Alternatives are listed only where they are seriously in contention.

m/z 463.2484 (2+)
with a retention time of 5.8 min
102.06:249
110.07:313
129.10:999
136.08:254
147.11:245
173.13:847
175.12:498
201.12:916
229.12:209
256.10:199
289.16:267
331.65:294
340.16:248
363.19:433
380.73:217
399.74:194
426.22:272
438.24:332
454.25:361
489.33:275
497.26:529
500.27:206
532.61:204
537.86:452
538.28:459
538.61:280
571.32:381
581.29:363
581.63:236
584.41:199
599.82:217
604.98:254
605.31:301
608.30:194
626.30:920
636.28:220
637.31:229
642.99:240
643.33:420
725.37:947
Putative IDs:
1. SLVEAHGGR | confident
Theoretical neutral mass: 924.4777 Da
Error: +4.9 ppm
Share of listed intensity explained: 46%
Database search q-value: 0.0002
Organism: Acididesulfobacillus acetoxydans
Measured neutral mass: 924.482 Da
Fragment matches:
Imm-E 102.06
Imm-H 110.07
a2 173.13
y1 175.12
b2 201.12
int(VE) 229.12
y3 289.16
y7++ 363.19
y4 426.22
y5 497.26
b5 500.27
y6-H2O 608.30
y6 626.30
y7 725.37

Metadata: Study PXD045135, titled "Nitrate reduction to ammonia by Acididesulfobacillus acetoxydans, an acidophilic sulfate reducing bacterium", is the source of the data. The sample originates from Acididesulfobacillus acetoxydans. Sample conditions: strain: DSM 29876; material: cells; medium: anoxic basal medium with glycerol and yeast extract; time: mid-exponential phase; treatment: nitrate as electron acceptor (20 mM nitrate). The peptides result from digestion with trypsin. The spectra come from Orbitrap Exploris 480, and fragmentation was by HCD.